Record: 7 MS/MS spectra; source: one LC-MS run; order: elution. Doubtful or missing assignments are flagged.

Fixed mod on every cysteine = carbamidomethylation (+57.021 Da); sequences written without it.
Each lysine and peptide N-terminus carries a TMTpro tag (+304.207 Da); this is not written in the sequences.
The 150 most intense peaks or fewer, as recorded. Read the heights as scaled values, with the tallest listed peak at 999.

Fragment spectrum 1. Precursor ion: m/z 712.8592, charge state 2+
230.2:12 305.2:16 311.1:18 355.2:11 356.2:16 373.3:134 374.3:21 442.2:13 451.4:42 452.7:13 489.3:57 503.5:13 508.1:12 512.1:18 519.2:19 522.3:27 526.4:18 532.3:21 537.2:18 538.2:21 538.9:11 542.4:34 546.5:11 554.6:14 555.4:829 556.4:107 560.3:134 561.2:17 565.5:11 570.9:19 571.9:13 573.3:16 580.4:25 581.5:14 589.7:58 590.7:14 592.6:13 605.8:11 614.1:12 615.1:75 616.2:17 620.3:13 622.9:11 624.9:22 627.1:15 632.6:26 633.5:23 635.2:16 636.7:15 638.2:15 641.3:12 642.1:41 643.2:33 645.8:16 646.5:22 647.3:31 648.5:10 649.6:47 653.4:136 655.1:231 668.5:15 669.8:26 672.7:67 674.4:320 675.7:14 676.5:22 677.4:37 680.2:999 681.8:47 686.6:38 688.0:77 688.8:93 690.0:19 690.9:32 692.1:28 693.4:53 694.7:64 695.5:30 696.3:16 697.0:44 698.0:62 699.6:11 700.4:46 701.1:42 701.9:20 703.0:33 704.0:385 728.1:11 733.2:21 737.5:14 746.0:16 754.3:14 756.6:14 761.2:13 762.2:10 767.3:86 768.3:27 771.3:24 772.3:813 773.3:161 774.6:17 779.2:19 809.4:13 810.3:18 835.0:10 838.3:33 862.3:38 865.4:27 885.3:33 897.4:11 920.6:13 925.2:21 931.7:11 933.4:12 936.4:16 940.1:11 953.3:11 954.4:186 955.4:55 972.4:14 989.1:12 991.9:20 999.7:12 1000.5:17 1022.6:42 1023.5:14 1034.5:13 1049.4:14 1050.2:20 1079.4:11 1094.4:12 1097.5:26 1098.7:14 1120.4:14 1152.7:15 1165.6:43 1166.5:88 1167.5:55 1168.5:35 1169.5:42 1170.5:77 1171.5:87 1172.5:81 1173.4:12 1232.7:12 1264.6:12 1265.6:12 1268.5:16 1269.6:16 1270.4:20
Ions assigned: 373.3 (y3 +PTR), 653.4 (y5 +LS[Phospho]), 865.4 (y7 +PD), 489.3 (b2 +PS), 560.3 (b3 +A), 772.3 (b5 +PD), 555.4 (y5-H3PO4), 767.3 (y7-H3PO4), 542.4 (b3-H2O), 1152.7 (b9-H3PO4), 532.3 (a3), 704.0 (precursor-H2O(2+)), 556.4 (y5-H3PO4 13C), 561.2 (b3 13C), 773.3 (b5 13C)
Leading candidate: PSAPDLS[Phospho]PTR
P(correct): 99%
Mods: phosphorylation on S7; Calculated monoisotopic mass: 1423.7033 Da; Observed mass: 1423.704 Da; Residues the ladder does not order: P1-S2, P4-D5, L6-S7, P8-R10

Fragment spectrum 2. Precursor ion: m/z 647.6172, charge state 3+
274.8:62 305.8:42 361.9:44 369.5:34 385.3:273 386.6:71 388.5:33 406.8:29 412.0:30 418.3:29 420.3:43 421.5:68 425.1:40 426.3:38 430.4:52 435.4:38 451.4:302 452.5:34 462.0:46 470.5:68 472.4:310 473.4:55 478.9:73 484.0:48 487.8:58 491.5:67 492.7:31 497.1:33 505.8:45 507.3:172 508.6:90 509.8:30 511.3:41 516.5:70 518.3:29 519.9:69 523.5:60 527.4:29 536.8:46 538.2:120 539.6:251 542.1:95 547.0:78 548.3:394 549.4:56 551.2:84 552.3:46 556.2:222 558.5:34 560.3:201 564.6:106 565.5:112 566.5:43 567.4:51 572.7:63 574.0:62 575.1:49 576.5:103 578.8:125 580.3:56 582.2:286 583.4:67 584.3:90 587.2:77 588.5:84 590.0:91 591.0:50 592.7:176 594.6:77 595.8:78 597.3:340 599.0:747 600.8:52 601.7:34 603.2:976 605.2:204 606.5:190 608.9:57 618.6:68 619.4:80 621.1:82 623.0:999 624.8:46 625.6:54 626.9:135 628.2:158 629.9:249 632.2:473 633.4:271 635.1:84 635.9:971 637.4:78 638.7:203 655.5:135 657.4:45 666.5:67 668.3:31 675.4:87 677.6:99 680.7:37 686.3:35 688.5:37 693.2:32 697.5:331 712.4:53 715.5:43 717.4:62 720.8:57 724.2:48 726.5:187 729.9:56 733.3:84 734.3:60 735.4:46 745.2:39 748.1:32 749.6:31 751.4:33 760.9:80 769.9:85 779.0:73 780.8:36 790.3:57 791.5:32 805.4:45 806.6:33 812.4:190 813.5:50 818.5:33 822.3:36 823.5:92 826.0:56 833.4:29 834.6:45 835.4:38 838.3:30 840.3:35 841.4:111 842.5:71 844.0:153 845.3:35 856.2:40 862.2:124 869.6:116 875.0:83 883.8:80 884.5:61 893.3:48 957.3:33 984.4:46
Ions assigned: 385.3 (y3 +PLR), 472.4 (y4 +S), 632.2 (y5 +C), 733.3 (y6 +T), 565.5 (y10(2+)), 623.0 (y11(2+) +D), 697.5 (b4), 812.4 (b5 +D), 869.6 (b6 +G), 984.4 (b7 +D), 576.5 (b8(2+) +S[Phospho]), 655.5 (b10(2+) +GT), 606.5 (b10-H3PO4(2+)), 726.5 (b11-H2O(2+) or y14-H3PO4(2+)), 473.4 (y4 13C), 813.5 (b5 13C)
Leading candidate: SFASDGDS[Phospho]GTCSPLR
P(correct): 90%
Mods: phosphorylation on S8; Calculated monoisotopic mass: 1939.8308 Da; Observed mass: 1939.830 Da; Specificity: one end was not made by the enzyme; Residues the ladder does not order: S1-S4, P13-R15

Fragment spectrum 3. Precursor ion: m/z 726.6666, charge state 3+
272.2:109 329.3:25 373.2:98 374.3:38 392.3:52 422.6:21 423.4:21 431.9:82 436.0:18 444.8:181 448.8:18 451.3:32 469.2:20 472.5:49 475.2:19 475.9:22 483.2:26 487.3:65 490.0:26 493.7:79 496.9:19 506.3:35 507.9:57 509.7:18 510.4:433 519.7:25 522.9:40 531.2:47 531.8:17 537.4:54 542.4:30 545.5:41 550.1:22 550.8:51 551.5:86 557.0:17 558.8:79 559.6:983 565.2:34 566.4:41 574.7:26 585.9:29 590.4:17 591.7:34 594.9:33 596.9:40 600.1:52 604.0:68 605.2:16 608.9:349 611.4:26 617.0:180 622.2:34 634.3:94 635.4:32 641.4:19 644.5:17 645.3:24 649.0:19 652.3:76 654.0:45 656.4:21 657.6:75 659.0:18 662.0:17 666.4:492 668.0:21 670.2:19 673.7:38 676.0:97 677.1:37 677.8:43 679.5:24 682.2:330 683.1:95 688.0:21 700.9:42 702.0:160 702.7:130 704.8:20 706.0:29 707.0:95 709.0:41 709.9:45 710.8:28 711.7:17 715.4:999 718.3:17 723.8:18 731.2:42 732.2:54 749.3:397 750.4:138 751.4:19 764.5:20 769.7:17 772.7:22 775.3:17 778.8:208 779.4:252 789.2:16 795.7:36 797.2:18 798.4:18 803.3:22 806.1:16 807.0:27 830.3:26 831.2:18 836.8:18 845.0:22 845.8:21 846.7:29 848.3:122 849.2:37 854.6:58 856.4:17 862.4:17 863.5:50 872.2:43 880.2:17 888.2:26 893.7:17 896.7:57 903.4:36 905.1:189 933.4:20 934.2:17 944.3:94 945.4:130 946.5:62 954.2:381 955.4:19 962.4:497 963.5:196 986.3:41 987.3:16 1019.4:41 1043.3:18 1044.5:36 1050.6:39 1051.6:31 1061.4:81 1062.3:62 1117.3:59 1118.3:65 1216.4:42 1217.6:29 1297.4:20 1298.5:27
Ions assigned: 272.2 (y2 +PR), 373.2 (y3 +T), 487.3 (y4 +N), 634.3 (y5 +F), 749.3 (y6 +D), 848.3 (y7 +V), 962.4 (y8 +N), 1061.4 (y9 +V), 986.3 (b6), 1216.4 (b8 +MV), 608.9 (b8(2+)), 715.4 (b10(2+) +NV), 954.2 (b14(2+)), 830.3 (y7-H2O), 1019.4 (b7-H3PO4), 617.0 (b9-H3PO4(2+)), 905.1 (b14-H3PO4(2+)), 559.6 (b8-H3PO4(2+) or b7(2+)), 635.4 (y5 13C), 750.4 (y6 13C), 849.2 (y7 13C), 963.5 (y8 13C), 987.3 (b6 13C), 1062.3 (y9 13C)
Leading candidate: S[Phospho]PSTDNMVNVDFNTPR
P(correct): 60%
Close rivals: SPS[Phospho]TDNMVNVDFNTPR (prob. 30%); SPST[Phospho]DNMVNVDFNTPR (prob. 10%)
Localization is not certain.
Observed mass: 2176.978 Da

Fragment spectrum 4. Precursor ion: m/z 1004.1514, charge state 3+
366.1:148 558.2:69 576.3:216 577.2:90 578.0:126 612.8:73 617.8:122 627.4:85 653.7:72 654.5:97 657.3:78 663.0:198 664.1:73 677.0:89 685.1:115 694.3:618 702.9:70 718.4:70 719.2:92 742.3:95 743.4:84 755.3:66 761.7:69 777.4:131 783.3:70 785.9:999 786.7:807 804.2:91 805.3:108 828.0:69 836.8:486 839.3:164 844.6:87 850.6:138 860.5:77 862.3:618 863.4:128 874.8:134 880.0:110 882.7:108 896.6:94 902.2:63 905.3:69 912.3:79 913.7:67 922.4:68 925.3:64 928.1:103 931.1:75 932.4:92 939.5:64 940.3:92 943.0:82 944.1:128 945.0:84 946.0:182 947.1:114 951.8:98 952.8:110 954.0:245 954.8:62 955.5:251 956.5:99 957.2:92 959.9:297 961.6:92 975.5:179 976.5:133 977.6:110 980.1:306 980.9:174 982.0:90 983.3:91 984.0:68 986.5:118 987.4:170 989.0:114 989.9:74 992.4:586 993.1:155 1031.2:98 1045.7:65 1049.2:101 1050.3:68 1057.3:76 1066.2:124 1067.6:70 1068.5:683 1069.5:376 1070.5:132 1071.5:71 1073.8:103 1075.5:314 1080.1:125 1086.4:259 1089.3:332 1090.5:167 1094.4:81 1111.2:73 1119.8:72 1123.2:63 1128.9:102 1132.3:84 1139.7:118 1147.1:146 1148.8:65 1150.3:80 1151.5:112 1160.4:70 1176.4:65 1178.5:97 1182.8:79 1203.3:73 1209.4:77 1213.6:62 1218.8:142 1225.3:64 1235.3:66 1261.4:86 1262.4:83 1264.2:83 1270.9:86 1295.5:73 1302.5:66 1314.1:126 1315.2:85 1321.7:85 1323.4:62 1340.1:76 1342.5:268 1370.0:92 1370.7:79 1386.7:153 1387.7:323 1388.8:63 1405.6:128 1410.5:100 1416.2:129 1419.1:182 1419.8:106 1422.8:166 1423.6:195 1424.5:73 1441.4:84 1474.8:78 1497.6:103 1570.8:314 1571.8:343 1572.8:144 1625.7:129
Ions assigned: 718.4 (y6), 805.3 (y7 +S), 862.3 (y8 +G), 975.5 (y9 +L), 1386.7 (y13), 694.3 (y13(2+)), 1570.8 (y15 +PS), 785.9 (y15(2+)), 836.8 (y16(2+) +T), 880.0 (y17(2+) +S), 576.3 (b3 +PSS), 1068.5 (b7), 961.6 (b16(2+)), 1147.1 (b20(2+)), 1419.1 (b25(2+)), 558.2 (b3-H2O), 1067.6 (b8-H3PO4), 912.3 (b16-H3PO4(2+)), 1066.2 (b18-H2O(2+)), 577.2 (b3 13C), 863.4 (y8 13C), 976.5 (y9 13C), 1069.5 (b7 13C), 1571.8 (y15 13C)
Leading candidate: PSSPS[Phospho]PMPSSTPSPSLNLGSTEEAIR
P(correct): 70%
Close rivals: PSS[Phospho]PSPMPSSTPSPSLNLGSTEEAIR (prob. 15%)
Localization is not certain.
Observed mass: 3009.432 Da

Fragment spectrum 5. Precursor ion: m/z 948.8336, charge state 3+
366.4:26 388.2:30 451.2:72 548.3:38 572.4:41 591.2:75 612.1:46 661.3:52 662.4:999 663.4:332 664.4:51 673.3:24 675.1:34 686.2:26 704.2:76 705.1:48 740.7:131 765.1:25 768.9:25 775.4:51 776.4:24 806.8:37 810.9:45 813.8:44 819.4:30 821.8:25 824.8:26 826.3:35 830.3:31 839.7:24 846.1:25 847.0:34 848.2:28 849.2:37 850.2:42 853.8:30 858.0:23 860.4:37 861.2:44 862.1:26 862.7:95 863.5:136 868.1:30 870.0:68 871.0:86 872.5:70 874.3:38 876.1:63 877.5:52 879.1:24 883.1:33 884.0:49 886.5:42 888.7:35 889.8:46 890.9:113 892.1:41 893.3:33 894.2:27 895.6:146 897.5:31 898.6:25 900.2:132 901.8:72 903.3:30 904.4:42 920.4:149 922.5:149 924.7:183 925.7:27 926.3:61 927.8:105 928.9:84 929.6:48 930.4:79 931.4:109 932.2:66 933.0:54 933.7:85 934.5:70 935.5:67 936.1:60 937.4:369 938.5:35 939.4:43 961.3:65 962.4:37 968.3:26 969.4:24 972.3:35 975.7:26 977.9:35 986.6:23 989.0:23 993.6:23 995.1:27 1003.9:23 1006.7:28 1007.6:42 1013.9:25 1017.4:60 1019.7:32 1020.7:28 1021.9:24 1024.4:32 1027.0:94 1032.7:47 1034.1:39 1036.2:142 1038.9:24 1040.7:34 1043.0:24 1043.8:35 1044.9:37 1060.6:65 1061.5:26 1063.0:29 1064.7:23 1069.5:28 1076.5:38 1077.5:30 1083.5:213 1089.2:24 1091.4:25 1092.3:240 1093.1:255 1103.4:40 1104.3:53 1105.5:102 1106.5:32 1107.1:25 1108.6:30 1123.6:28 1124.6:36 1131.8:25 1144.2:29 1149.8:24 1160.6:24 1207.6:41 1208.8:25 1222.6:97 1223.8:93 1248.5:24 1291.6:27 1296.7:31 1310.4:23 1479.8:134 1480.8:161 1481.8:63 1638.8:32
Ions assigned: 451.2 (y1 +K), 662.4 (y3 +PN), 1019.7 (y6 +EDI), 1207.6 (y8 +TS), 937.4 (b6), 1123.6 (b8 +SV), 1222.6 (b9 +V), 1479.8 (b12 +SGI), 740.7 (b12(2+)), 1092.3 (b19(2+)), 1105.5 (b8-H2O), 1124.6 (b9-H3PO4), 1083.5 (b19-H2O(2+) or b19-NH3(2+)), 663.4 (y3 13C), 938.5 (b6 13C), 1208.8 (y8 13C)
Leading candidate: PST[Phospho]PGLSVVSGISATSEDIPNK
P(correct): 60%
Close rivals: PS[Phospho]TPGLSVVSGISATSEDIPNK (prob. 30%); PSTPGLS[Phospho]VVSGISATSEDIPNK (prob. 10%)
Localization is not certain.
Observed mass: 2843.479 Da

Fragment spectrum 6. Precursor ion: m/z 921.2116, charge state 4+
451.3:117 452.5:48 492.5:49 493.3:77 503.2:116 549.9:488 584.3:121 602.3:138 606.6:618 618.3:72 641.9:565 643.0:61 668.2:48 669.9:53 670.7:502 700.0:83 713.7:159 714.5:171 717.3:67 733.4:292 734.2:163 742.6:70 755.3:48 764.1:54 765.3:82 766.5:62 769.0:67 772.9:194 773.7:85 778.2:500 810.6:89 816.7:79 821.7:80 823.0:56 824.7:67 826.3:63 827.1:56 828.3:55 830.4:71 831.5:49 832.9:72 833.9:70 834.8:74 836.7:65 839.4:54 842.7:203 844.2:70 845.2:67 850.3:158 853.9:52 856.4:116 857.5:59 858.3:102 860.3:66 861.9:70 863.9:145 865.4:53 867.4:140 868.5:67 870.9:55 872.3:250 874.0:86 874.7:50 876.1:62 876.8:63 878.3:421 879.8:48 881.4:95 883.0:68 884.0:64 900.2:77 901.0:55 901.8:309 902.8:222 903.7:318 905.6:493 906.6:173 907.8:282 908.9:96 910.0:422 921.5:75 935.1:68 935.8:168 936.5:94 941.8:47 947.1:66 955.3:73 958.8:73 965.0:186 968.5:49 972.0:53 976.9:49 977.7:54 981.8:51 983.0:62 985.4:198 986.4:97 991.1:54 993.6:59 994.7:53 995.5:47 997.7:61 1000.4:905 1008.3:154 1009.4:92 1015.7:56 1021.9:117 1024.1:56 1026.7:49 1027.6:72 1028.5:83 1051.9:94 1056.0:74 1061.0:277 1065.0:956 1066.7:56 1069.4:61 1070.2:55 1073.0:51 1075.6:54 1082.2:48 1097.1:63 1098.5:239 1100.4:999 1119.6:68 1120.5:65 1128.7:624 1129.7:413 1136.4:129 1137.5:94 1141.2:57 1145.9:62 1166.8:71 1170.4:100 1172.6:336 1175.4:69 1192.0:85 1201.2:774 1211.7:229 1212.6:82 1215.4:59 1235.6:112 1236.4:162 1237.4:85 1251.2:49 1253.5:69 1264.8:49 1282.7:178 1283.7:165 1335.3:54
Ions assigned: 503.2 (y4), 602.3 (y5 +V), 765.3 (y6 +Y), 1008.3 (y8 +DQ), 1136.4 (y9 +Q), 1235.6 (y10 +V), 772.9 (y13(2+) +PLV), 878.3 (y15(2+) +PL), 935.8 (y16(2+) +D), 1065.0 (y18(2+) +EE), 1100.4 (y19(2+) +A), 1128.7 (y20(2+) +G), 1236.4 (y23(2+) +AGS), 872.3 (b5), 985.4 (b6 +L), 1098.5 (b7 +L), 1211.7 (b8 +L), 1282.7 (b9 +A), 584.3 (y5-H2O), 1000.4 (y17(2+) or b7-H3PO4), 986.4 (b6 13C), 1009.4 (y8 13C), 1137.5 (y9 13C), 1212.6 (b8 13C), 1283.7 (b9 13C)
Leading candidate: PSS[Phospho]SELLLAGSGAEEDPLPLVVQDQYVQEAR
P(correct): 35%
Close rivals: PS[Phospho]SSELLLAGSGAEEDPLPLVVQDQYVQEAR (prob. 35%); PSSS[Phospho]ELLLAGSGAEEDPLPLVVQDQYVQEAR (prob. 30%)
Localization is not certain.
Observed mass: 3680.817 Da

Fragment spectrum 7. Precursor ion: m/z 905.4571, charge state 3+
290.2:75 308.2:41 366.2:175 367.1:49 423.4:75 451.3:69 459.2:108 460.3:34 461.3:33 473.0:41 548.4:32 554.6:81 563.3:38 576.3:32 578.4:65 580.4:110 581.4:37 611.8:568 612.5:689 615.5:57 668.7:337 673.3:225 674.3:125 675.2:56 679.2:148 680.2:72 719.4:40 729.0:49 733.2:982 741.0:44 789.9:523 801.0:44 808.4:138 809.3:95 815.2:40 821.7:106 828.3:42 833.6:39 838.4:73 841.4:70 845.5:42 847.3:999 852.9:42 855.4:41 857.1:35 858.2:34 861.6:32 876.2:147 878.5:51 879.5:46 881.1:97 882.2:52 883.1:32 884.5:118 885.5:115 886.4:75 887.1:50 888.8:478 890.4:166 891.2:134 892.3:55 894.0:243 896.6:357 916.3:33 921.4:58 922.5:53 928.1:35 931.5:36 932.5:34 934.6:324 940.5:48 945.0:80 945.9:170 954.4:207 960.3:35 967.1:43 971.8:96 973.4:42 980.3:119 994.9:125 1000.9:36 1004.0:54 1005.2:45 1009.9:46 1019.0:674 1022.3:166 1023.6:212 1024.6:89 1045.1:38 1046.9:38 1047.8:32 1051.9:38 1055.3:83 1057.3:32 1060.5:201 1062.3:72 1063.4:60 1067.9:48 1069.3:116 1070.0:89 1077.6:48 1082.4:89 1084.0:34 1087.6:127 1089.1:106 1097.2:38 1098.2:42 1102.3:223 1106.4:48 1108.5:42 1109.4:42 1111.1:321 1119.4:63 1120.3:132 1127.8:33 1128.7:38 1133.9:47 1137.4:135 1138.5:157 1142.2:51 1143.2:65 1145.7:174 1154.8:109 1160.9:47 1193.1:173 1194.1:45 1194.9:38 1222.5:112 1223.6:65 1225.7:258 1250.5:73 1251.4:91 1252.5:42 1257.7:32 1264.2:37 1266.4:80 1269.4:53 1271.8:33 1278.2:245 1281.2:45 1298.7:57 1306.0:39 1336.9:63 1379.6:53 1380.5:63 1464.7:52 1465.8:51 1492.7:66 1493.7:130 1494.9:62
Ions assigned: 451.3 (y1 +K), 789.9 (y12(2+)), 980.3 (y15(2+) +HED), 1222.5 (b8), 611.8 (b8(2+)), 668.7 (b9(2+) +L), 847.3 (b13(2+) or y13(2+)), 1223.6 (b8 13C)
Leading candidate: M[Oxidation]SQSHEDSLTSVAWNPDGK at M+1
P(correct): 20%
Close rivals: M[Oxidation]SQSHEDSLTSVAWN[Deamidated]PDGK (prob. 20%)
Either deamidation, or the instrument picked a heavier isotope.
Observed mass: 2713.349 Da (M+1 peak)

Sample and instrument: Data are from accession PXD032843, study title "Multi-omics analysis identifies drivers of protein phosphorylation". Sample: Mus musculus. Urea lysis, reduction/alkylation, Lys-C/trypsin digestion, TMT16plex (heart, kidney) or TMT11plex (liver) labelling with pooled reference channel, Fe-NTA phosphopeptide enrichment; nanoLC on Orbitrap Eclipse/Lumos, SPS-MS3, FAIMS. The digest was prepared with trypsin. Fragmentation used: CID. Fragment m/z values are accurate only to about 0.5.